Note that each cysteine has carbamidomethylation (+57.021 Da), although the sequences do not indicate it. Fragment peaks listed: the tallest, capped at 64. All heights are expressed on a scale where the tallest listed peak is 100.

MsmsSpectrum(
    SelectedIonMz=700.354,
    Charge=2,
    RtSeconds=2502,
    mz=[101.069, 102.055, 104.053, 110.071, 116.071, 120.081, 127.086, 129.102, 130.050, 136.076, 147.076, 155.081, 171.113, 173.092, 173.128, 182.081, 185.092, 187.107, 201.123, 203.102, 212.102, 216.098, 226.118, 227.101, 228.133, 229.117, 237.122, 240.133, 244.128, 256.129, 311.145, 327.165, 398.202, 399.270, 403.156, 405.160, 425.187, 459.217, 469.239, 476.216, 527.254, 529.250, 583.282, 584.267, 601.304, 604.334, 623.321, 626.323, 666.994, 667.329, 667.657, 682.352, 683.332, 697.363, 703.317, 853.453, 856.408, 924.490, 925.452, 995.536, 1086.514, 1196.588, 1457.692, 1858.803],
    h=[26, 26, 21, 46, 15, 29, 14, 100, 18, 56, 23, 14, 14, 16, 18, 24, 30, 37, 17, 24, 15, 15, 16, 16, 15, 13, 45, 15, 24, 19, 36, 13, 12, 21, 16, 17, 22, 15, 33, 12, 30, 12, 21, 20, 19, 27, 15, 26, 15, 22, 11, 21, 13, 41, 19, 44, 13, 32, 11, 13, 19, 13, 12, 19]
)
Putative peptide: MATTAAGVAVGSAVGH (high)
Molecular formula: C58H98N18O20S
Explained intensity: 19%
Neutral mass: 1398.693 Da
Residues whose order the peaks leave open: M1-T4, G7-V8, G11-H16
Labelled peaks:
104.053  Imm-M
110.071  Imm-H
476.216  b5
527.254  y6
529.250  b6-18
626.323  y7
697.363  y8
853.453  y10
924.490  y11
995.536  y12

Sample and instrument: The sample analysed here came from Mus musculus. Was there a digestion step? No, the peptides were measured without protease treatment. Spectra from Q Exactive.